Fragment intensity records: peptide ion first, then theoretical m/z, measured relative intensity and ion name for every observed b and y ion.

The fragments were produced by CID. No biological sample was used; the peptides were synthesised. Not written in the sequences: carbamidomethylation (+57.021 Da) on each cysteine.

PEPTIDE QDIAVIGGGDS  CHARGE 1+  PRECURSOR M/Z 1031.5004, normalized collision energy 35
357.177	5	b3+
392.141	5	y5+
428.214	3	b4+
505.225	48	y6+
527.282	23	b5+
604.294	22	y7+
640.366	48	b6+
675.331	15	y8+
697.388	10	b7+
754.409	10	b8+
788.415	9	y9+
811.431	18	b9+
903.442	1	y10+
926.458	100	b10+

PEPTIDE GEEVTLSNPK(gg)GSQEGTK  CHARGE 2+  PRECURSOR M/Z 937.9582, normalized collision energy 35
305.182	4	y3+
316.114	3	b3+
415.182	3	b4+
434.225	4	y4+
516.230	5	b5+
523.267	5	y9++
562.283	3	y5+
580.289	2	y10++
585.293	2	b10++
623.805	2	y11++
629.314	8	b6+
649.315	8	y6+
680.347	6	y12++
706.337	36	y7+
716.346	5	b7+
730.871	14	y13++
780.405	10	y14++
785.871	1	b14++
814.382	1	b15++
830.389	6	b8+
844.926	7	y15++
864.905	2	b16++
909.447	2	y16++
948.474	4	y8+
1045.527	100	y9+
1159.570	40	y10+
1169.580	12	b10+
1226.601	2	b11+
1246.602	62	y11+
1313.633	2	b12+
1359.686	18	y12+
1441.692	2	b13+
1460.734	14	y13+
1570.734	5	b14+
1627.756	1	b15+
1728.803	1	b16+

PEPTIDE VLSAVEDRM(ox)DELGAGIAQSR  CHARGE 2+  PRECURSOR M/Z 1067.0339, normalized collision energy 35
461.247	5	y4+
631.352	5	y6+
702.389	10	y7+
710.354	75	y13++
759.411	20	y8+
767.868	20	y14++
870.468	5	b8+
872.495	35	y9+
960.958	5	y18++
1001.537	100	y10+
1017.503	15	b9+
1116.564	5	y11+
1132.530	50	b10+
1261.573	10	b11+
1263.600	10	y12+
1419.701	5	y13+

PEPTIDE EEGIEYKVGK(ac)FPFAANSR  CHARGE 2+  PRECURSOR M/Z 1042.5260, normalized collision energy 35
376.194	4	y3+
429.198	2	b4+
447.231	7	y4+
518.268	5	y5+
540.285	9	y9++
558.241	3	b5+
568.796	2	y10++
618.330	4	y11++
661.835	1	b11++
665.337	2	y6+
682.378	7	y12++
710.361	1	b12++
721.304	5	b6+
762.389	73	y7+
763.909	48	y13++
783.896	5	b13++
819.414	7	b14++
828.431	7	y14++
849.399	5	b7+
854.933	4	b15++
884.973	5	y15++
909.458	58	y8+
911.954	10	b16++
913.483	40	y16++
948.467	33	b8+
955.470	1	b17++
978.005	23	y17++
1005.489	8	b9+
1079.563	14	y9+
1136.585	100	y10+
1175.594	14	b10+
1235.653	52	y11+
1322.663	17	b11+
1363.748	18	y12+
1419.715	2	b12+
1526.811	10	y13+
1566.784	2	b13+
1637.821	3	b14+
1655.854	3	y14+
1708.858	3	b15+
1909.933	1	b17+

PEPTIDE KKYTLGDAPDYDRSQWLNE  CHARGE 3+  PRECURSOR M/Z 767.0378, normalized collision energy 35
262.103	6	y2+
375.187	3	y3+
403.724	1	b7++
439.243	1	b8++
545.282	9	b10++
561.267	5	y4+
626.814	3	b11++
634.392	3	b5+
684.328	2	b12++
689.325	2	y5+
711.818	9	y11++
747.336	9	y12++
805.894	2	b14++
806.441	9	b7+
833.361	2	y14++
869.923	30	b15++
877.478	6	b8+
932.458	3	y7+
962.963	43	b16++
1019.505	100	b17++
1021.958	3	y17++
1047.485	1	y8+
1076.526	25	b18++
1086.006	2	y18++
1210.549	2	y9+

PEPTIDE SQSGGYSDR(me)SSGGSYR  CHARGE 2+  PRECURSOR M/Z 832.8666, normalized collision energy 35
303.130	2	b3+
338.182	3	y2+
417.173	2	b5+
425.214	3	y3+
442.223	100	y8++
476.710	2	b9++
482.236	5	y4+
499.736	3	y9++
539.257	13	y5+
543.252	3	y10++
563.742	2	b11++
580.236	2	b6+
624.784	3	y11++
626.289	18	y6+
653.295	4	y12++
664.279	2	b14++
667.268	3	b7+
681.805	10	y13++
713.321	52	y7+
725.321	15	y14++
745.811	3	b15++
782.295	15	b8+
789.351	7	y15++
883.438	36	y8+
952.412	10	b9+
998.465	2	y9+
1039.444	5	b10+
1126.476	4	b11+
1183.497	3	b12+
1240.519	6	b13+
1327.551	6	b14+
1490.614	23	b15+

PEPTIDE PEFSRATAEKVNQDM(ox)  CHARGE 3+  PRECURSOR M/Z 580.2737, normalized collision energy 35
166.053	3	y1+
227.103	7	b2+
281.080	5	y2+
309.156	2	b5++
374.171	2	b3+
375.676	1	y6++
395.198	3	b7++
409.139	3	y3+
430.717	29	b8++
440.197	11	y7++
475.716	7	y8++
495.238	4	b9++
523.182	14	y4+
559.285	95	b10++
561.758	56	y10++
608.820	7	b11++
617.304	3	b5+
622.250	10	y5+
639.809	1	y11++
665.841	5	b12++
683.325	8	y12++
688.341	3	b6+
729.870	15	b13++
750.345	20	y6+
756.859	64	y13++
787.384	100	b14++
789.389	6	b7+
821.380	22	y14++
860.426	11	b8+
879.388	10	y7+
950.425	1	y8+
989.469	3	b9+

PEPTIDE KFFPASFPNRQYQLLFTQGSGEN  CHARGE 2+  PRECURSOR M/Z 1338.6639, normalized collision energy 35
406.157	2	y4+
423.239	4	b3+
463.178	5	y5+
591.237	12	y6+
660.846	4	b11++
678.361	6	b6+
692.285	19	y7+
806.407	2	b13++
825.429	21	b7+
839.353	18	y8+
862.949	2	b14++
877.926	1	y15++
919.491	15	b15++
922.482	2	b8+
926.453	2	y16++
952.437	9	y9+
993.025	25	b16++
999.987	1	y17++
1036.525	6	b9+
1043.503	8	y18++
1065.521	8	y10+
1107.578	65	b18++
1127.548	29	y20++
1136.089	10	b19++
1179.605	29	b20++
1192.626	30	b10+
1193.580	15	y11+
1201.082	9	y21++
1208.116	6	b21++
1272.637	100	b22++
1274.616	12	y22++
1320.685	15	b11+
1356.643	2	y12+
1483.748	21	b12+
1484.702	19	y13+
1611.807	23	b13+
1640.803	3	y14+
1724.891	33	b14+
1754.846	1	y15+
1837.975	56	b15+
1851.898	27	y16+
1985.043	38	b16+
1998.967	5	y17+